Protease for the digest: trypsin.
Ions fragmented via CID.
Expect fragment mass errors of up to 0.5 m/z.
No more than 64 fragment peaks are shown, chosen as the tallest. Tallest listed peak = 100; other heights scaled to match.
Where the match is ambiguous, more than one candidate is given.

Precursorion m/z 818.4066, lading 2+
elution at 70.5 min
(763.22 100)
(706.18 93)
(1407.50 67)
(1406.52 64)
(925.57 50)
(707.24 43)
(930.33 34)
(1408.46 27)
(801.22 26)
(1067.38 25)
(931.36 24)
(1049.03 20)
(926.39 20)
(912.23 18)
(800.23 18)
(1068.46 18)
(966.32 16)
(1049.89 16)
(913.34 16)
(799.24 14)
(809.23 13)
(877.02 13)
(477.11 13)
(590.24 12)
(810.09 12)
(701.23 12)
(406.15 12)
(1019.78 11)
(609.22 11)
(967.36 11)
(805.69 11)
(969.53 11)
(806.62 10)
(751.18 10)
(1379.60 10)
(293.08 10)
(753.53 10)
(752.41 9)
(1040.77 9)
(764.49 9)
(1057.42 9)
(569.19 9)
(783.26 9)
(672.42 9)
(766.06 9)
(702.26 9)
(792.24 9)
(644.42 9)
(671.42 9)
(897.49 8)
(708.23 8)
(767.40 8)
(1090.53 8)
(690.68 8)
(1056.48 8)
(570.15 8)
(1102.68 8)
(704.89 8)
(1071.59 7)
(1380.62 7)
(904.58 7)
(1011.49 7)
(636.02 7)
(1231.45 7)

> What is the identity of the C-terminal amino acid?
Asparagine, written N.

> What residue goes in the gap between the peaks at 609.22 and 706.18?
The residue mass of proline (P) is 97.05, which matches the gap of 96.96.

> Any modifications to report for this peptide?
No, none to report.

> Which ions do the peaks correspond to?
609.22 is y5, 706.18 is y6 +P, 966.32 is y8 +FI, 1067.38 is y9 +T, 672.42 is y11++ +LY, 293.08 is b2 +YE, 406.15 is b3 +L, 569.19 is b4 +Y, 930.33 is b7 +TFI, 1406.52 is b11, 799.24 is b6-H2O, 912.23 is b7-H2O, 809.23 is prec-H2O++, 707.24 is y6 M+1, 931.36 is b7 M+1, 967.36 is y8 M+1, 1068.46 is y9 M+1, 1407.50 is b11 M+1

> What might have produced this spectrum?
{"YELYTFIPHEIPN": 0.99}

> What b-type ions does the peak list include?
b2, b3, b4, b7 and b11.

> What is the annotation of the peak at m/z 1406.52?
m/z 1406.52 is labelled b11, which refers to the first 11 residues (YELYTFIPHEI), charge 1+.

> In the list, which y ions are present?
y5, y6, y8, y9 and y11.

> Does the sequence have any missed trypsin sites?
The peptide contains none.